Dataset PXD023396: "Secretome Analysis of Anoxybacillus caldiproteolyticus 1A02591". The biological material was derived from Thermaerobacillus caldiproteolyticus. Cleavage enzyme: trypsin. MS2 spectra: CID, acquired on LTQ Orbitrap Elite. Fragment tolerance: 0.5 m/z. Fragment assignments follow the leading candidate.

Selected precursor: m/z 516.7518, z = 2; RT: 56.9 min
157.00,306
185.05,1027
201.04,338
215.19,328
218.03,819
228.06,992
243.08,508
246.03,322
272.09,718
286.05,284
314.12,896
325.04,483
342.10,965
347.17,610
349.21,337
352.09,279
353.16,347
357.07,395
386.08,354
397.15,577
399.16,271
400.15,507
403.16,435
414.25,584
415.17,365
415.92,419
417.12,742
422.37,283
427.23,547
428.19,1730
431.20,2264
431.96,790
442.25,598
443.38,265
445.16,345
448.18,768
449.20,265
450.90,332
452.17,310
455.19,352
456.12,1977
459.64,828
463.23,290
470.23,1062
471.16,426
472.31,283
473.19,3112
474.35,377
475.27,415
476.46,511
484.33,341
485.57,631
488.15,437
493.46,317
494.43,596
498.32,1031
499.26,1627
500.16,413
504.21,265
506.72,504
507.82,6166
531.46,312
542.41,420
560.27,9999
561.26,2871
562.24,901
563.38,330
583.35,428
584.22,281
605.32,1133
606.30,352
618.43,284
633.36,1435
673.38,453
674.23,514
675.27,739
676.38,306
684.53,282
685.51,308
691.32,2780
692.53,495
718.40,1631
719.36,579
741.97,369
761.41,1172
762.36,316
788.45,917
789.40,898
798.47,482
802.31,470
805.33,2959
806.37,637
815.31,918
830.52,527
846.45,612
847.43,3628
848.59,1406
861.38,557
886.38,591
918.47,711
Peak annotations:
* 560.27 = y5
* 507.82 = precursor-H2O++
* 473.19 = b5
* 805.33 = y7
* 561.26 = y5 13C
* 691.32 = y6
* 456.12 = b5-NH3
* 228.06 = b3
* 342.10 = b4
* 815.31 = b8
* 314.12 = a4
* 459.64 = y8++
* 218.03 = y2
* 918.47 = y8
* 806.37 = y7 13C
* 886.38 = b9
* 674.23 = y6-NH3
* 325.04 = b4-NH3
* 474.35 = b5 13C
* 455.19 = b5-H2O
* 349.21 = y3
* 463.23 = y4
Top candidate: GGLNMPNMAK
Chance of being right: 99%
Alternative assignments: none close
Chemical formula: C42H73N13O13S2
Theoretical neutral mass: 1031.4892 Da
Share of listed intensity explained: 45%
Backbone bonds with an ion: 8 of 9
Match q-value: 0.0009
From protein: Phosphopentomutase (deoB, A0A7W0BYD9)
Location: 43-52
Organism: Thermaerobacillus caldiproteolyticus
Measured neutral mass: 1031.489 Da
Order not fixed by the main ion series: none